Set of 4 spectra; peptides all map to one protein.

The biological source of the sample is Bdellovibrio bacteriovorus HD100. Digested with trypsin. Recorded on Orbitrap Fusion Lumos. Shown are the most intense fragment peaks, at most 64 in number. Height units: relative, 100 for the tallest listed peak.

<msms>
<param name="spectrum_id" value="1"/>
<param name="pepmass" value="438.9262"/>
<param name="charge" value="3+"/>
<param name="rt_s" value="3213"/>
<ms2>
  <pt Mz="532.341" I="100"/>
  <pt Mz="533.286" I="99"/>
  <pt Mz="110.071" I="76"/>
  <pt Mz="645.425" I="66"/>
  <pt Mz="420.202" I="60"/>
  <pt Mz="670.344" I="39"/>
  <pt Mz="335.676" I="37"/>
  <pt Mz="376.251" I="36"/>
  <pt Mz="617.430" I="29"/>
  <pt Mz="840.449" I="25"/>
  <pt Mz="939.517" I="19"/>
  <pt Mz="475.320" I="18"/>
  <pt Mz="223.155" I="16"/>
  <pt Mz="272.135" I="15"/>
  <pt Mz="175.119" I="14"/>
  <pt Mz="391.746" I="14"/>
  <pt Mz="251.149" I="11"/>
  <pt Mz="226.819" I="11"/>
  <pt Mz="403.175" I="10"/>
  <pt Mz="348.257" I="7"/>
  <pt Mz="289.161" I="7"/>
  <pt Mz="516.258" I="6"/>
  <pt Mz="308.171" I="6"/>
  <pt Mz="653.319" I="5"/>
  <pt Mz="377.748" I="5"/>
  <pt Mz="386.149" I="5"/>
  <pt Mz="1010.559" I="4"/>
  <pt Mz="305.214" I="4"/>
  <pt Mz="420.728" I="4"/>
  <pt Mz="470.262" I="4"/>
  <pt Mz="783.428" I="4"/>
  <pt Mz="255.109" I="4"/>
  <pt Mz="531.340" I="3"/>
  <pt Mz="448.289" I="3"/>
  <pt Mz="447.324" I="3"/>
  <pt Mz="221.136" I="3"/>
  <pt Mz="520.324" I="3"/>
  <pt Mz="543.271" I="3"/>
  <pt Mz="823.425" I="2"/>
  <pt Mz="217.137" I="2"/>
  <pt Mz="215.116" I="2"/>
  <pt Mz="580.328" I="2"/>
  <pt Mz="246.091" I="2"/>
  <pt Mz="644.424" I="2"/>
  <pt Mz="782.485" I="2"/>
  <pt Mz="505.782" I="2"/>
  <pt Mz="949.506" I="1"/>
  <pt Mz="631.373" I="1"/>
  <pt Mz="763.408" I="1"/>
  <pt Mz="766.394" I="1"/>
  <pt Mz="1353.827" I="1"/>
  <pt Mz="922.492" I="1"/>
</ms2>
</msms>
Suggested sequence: (+304.21)-AVGLHIMNR
Posterior probability: 99%
Ions assigned: 110.071 [H immonium] | 175.119 [y1] | 223.155 [internal-LH-CO] | 246.091 [internal-MN] | 251.149 [internal-LH] | 272.135 [y2-NH3] | 289.161 [y2] | 305.214 [cleaved tag] | 308.171 [internal-GLH] | 335.676 [y5^2] | 348.257 [a1] | 376.251 [b1] | 391.746 [b5^2] | 403.175 [y3-NH3] | 420.202 [y3] | 420.728 [y7^2] | 447.324 [a2] | 448.289 [b6^2] | 470.262 [y8^2] | 475.320 [b2] | 516.258 [y4-NH3] | 532.341 [b3] | 533.286 [y4] | 617.430 [a4] | 645.425 [b4] | 653.319 [y5-NH3] | 670.344 [y5] | 782.485 [b5] | 783.428 [y6] | 823.425 [y7-NH3] | 840.449 [y7] | 922.492 [y8-NH3] | 939.517 [y8]

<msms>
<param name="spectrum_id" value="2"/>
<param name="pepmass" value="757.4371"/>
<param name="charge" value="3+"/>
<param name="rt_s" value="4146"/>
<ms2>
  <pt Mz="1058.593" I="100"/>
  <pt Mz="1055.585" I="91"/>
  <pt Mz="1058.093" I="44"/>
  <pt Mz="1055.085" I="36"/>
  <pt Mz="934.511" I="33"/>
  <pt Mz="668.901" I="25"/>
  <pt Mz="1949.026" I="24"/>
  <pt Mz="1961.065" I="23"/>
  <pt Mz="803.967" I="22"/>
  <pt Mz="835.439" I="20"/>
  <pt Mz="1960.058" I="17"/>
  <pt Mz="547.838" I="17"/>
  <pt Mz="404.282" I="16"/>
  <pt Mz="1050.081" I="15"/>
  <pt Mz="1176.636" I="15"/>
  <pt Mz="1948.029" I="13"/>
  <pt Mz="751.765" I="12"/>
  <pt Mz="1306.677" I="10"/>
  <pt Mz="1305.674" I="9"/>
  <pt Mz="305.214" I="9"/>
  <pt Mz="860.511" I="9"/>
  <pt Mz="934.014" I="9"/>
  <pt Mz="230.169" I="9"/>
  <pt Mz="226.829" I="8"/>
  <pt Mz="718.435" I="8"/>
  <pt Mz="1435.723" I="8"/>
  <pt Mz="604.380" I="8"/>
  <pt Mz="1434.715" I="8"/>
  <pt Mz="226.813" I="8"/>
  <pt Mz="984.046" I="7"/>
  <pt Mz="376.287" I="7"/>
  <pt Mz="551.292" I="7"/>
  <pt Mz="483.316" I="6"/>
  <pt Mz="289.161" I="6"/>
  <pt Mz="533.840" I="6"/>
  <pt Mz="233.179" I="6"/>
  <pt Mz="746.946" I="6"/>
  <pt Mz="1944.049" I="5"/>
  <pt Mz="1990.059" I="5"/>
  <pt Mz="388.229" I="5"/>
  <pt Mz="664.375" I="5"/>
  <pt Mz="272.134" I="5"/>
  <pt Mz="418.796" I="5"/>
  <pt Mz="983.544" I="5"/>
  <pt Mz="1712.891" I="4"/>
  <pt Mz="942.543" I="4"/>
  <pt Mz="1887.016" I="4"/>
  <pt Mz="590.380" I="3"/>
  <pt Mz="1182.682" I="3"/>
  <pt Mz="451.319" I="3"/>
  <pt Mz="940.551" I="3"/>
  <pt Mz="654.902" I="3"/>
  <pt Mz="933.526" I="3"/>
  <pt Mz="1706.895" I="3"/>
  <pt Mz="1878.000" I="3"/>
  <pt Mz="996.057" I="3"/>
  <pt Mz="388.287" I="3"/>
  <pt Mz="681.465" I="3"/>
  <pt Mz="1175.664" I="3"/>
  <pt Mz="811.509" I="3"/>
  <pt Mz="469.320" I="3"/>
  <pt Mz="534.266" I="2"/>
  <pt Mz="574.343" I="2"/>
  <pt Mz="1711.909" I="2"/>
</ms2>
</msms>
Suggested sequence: (+304.21)-VK(+304.21)EELEVGNLYVNR
Posterior probability: 99%
Ions assigned: 272.134 [y2-NH3] | 289.161 [y2] | 305.214 [cleaved tag] | 376.287 [a1] | 388.229 [y3] | 404.282 [b1] | 418.796 [b2^2] | 483.316 [b3^2] | 534.266 [y4-NH3] | 547.838 [b4^2] | 551.292 [y4] | 604.380 [b5^2] | 664.375 [y5] | 668.901 [b6^2] | 718.435 [b7^2] | 746.946 [b8^2] | 751.765 [p-NH3^3] | 803.967 [b9^2] | 835.439 [y7] | 860.511 [b10^2] | 933.526 [b11-NH3^2] | 934.014 [y13^2] | 934.511 [y8] | 1176.636 [y10] | 1305.674 [y11] | 1306.677 [y11 13C] | 1434.715 [y12] | 1435.723 [y12 13C]

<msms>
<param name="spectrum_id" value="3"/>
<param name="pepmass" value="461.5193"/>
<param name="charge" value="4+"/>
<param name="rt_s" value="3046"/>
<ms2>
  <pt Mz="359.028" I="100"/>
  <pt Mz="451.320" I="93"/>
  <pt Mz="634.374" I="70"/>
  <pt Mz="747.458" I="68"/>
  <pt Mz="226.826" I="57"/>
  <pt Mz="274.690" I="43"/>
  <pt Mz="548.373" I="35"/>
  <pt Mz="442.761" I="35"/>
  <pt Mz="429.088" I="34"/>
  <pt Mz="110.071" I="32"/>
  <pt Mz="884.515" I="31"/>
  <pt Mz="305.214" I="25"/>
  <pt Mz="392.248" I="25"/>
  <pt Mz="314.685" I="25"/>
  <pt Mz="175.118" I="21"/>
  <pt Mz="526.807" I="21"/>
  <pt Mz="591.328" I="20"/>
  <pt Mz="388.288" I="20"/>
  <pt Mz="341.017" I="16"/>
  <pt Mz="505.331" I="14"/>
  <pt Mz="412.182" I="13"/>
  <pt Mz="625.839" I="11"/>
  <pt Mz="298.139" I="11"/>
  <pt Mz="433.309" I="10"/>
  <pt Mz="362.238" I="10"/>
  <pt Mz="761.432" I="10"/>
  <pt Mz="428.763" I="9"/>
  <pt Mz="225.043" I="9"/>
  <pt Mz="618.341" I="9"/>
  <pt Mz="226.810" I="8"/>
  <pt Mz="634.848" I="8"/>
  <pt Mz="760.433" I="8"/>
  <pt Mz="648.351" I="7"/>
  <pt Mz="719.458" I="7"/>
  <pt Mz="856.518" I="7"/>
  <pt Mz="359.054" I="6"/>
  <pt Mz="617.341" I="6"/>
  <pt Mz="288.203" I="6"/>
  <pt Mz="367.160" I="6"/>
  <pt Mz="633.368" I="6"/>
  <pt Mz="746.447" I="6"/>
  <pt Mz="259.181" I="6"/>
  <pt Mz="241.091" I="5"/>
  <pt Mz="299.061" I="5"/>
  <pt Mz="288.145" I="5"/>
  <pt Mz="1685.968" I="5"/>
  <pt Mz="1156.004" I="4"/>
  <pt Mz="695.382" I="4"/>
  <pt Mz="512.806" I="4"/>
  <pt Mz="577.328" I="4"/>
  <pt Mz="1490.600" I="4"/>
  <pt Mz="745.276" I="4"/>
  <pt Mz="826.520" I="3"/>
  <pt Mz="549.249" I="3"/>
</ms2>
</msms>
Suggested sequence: (+304.21)-SIEIHPAENPK(+304.21)
Posterior probability: 99%
Ions assigned: 110.071 [H immonium] | 274.690 [y2^2] | 298.139 [internal-PAE] | 305.214 [cleaved tag] | 392.248 [b1] | 412.182 [internal-PAEN] | 433.309 [y1-H2O] | 442.761 [b5^2] | 451.320 [y1] | 505.331 [b2] | 526.807 [b7^2] | 548.373 [y2] | 591.328 [b8^2] | 634.374 [b3] | 648.351 [b9^2] | 719.458 [a4] | 747.458 [b4] | 856.518 [a5] | 884.515 [b5]

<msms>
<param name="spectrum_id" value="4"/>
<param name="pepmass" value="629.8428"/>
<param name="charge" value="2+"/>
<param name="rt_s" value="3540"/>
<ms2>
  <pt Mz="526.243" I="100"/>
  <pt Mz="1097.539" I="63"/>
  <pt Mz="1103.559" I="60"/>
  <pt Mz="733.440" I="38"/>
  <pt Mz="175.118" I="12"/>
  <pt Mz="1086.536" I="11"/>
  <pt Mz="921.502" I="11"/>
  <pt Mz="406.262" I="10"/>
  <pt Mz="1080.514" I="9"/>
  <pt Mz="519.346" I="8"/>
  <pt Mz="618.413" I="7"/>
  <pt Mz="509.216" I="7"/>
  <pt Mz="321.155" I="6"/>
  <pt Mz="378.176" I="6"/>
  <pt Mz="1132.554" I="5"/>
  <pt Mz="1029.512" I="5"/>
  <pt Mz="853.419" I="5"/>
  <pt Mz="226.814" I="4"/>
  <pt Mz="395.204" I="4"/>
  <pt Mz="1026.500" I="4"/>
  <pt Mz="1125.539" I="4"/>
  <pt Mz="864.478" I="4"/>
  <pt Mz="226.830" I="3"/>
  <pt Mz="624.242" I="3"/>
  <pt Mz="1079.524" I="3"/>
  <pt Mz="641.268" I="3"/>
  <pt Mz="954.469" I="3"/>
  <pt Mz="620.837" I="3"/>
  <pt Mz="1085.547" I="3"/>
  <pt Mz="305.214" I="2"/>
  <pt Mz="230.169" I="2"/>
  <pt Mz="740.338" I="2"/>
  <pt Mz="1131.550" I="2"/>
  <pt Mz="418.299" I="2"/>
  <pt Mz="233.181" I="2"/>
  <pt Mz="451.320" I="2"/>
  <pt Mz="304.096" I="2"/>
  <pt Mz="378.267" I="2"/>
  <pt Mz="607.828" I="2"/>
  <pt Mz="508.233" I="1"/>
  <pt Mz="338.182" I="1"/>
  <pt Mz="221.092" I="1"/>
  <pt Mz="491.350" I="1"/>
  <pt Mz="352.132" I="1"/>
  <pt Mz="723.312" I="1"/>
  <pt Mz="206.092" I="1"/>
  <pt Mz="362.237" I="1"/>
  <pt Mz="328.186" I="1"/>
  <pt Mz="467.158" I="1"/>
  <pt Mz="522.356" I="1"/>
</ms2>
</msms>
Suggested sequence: (+304.21)-TIVDMGYR
Posterior probability: 99%
Ions assigned: 175.118 [y1] | 221.092 [internal-GY] | 304.096 [internal-DMG] | 305.214 [cleaved tag] | 321.155 [y2-NH3] | 328.186 [internal-IVD] | 338.182 [y2] | 352.132 [internal-MGY] | 378.176 [y3-NH3] | 378.267 [a1] | 395.204 [y3] | 406.262 [b1] | 467.158 [internal-DMGY] | 491.350 [a2] | 508.233 [y4-H2O] | 509.216 [y4-NH3] | 519.346 [b2] | 526.243 [y4] | 618.413 [b3] | 620.837 [p-H2O^2] | 624.242 [y5-NH3] | 641.268 [y5] | 723.312 [y6-NH3] | 733.440 [b4] | 740.338 [y6] | 853.419 [y7] | 864.478 [b5] | 921.502 [b6]

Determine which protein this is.
L-glutamate gamma-semialdehyde dehydrogenase (putA, Q6MNK1).

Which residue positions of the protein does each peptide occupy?
TIVDMGYR (390-397), AVGLHIMNR (719-727), SIEIHPAENPK (804-814), VKEELEVGNLYVNR (916-929).

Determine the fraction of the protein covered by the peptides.
In residues: 42 of 982, or 4%.